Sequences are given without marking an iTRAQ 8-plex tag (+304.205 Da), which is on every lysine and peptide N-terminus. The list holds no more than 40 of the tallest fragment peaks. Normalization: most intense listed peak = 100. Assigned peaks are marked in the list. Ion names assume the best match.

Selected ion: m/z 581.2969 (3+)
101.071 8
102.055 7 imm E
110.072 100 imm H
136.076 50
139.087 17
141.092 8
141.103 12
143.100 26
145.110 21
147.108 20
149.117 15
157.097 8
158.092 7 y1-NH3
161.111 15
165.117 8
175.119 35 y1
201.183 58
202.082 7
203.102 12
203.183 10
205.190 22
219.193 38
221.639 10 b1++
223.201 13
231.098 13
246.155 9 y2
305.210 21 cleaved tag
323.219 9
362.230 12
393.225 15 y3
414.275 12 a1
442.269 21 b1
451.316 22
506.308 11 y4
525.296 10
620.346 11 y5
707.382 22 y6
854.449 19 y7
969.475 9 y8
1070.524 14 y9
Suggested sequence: HTETDFSNLFAR
Estimated confidence: 99%
Monoisotopic mass: 1740.8738 Da | Precursor mass error: -2.8 ppm | Backbone bonds with an ion: 10 of 11 | Stretches of unproven order: T2-E3

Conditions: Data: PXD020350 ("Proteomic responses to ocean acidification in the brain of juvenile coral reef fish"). The sample analysed here came from Acanthochromis polyacanthus. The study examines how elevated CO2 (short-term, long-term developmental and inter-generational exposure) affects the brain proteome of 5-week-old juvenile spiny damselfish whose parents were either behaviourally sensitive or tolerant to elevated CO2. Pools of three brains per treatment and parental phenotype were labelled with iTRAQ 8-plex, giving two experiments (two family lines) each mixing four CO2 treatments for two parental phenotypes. Enzyme: trypsin. The mass spectrometer used for acquisition was Q Exactive HF.